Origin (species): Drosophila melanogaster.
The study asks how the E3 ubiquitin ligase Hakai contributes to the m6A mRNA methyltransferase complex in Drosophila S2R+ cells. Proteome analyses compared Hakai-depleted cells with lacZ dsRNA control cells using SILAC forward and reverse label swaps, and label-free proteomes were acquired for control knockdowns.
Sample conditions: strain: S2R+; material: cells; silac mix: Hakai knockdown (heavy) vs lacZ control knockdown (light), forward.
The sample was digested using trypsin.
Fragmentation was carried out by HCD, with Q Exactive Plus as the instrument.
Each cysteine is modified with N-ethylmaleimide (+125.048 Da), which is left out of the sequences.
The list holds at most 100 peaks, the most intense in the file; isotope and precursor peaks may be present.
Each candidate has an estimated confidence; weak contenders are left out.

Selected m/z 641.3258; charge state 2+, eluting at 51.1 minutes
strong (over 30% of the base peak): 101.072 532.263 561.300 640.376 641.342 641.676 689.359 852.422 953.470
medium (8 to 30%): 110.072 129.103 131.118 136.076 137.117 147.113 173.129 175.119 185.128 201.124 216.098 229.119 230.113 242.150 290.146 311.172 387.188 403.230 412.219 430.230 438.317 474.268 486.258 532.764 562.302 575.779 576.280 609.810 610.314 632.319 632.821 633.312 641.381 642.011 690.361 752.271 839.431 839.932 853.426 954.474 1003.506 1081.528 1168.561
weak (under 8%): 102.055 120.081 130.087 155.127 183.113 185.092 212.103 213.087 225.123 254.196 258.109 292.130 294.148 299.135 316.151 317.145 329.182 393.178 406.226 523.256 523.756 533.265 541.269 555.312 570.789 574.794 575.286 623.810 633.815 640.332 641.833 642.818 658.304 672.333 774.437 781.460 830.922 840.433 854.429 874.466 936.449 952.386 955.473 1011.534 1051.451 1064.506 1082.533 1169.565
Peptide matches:
1. LSQTYQSALDR (0.99)
Formula: C54H88N16O20 | Theoretical neutral mass: 1280.6361 Da | Backbone bonds with an ion: 10 of 10 | From protein: Uncharacterized protein, isoform C (Rer1, A0A140SRF8) | Taxon: Drosophila melanogaster | Residues the ladder does not order: none
Explained peaks: Imm-Q (101.072) | Imm-Y (136.076) | a2 (173.129) | y1 (175.119) | b2-H2O (183.113) | internal-AL (185.128) | b2 (201.124) | internal-QT-H2O (212.103) | internal-SQ (216.098) | internal-LD (229.119) | internal-QT (230.113) | y2 (290.146) | internal-YQ (292.130) | internal-SQT-H2O (299.135) | b3-H2O (311.172) | internal-SQT (317.145) | b3 (329.182) | internal-SALD (387.188) | internal-QTY (393.178) | y3 (403.230) | b4-H2O (412.219) | b4 (430.230) | y4 (474.268) | y9-H2O++ (532.263) | y9-H2O++ isotope (532.764) | y9-H2O++ 2nd isotope (533.265) | y9++ (541.269) | y5 (561.300) | y5 isotope (562.302) | b5-H2O (575.286) | y10-H2O++ (575.779) | y10-H2O++ isotope (576.280) | prec-H2O++ (632.319) | prec-H2O++ isotope (632.821) | y6-NH3 (672.333) | y6 (689.359) | y6 isotope (690.361) | y7 (852.422) | y7 isotope (853.426) | y7 2nd isotope (854.429) | y8-NH3 (936.449) | y8 (953.470) | y8 isotope (954.474) | y8 2nd isotope (955.473) | y9-NH3 (1064.506) | y9 (1081.528) | y9 isotope (1082.533) | y10 (1168.561) | y10 isotope (1169.565)